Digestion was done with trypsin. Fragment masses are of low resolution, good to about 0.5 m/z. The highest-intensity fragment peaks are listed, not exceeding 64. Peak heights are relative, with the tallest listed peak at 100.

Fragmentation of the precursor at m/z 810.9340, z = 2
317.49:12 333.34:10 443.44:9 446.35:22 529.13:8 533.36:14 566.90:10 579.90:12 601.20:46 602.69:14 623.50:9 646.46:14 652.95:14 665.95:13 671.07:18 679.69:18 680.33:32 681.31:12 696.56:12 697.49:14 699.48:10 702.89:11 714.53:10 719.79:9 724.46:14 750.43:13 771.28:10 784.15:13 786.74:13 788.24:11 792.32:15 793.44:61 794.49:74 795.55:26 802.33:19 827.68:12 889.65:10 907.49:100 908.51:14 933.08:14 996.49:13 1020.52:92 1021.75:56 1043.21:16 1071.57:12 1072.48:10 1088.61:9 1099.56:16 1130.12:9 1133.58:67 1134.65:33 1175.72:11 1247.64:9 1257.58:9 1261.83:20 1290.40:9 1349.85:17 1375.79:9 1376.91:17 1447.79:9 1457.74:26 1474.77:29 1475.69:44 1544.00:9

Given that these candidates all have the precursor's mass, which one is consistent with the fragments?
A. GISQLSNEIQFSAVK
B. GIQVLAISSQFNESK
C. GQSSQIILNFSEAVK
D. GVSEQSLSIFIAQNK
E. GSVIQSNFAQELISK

Choice C, GQSSQIILNFSEAVK. The number of matched b and y ions is 5 for A, 1 for B, 17 for C, 2 for D and 2 for E.

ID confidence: 0.99
Ion assignments: 446.35 y4 | 533.36 y5 | 601.20 b6 | 680.33 y6 | 681.31 y6+i | 697.49 b7-NH3 | 714.53 b7 | 794.49 y7 | 795.55 y7+i | 907.49 y8 | 908.51 y8+i | 1020.52 y9 | 1071.57 b10-NH3 | 1072.48 b10-NH3+i | 1088.61 b10 | 1133.58 y10 | 1134.65 y10+i | 1175.72 b11 | 1261.83 y11 | 1375.79 b13 | 1457.74 b14-NH3 | 1474.77 b14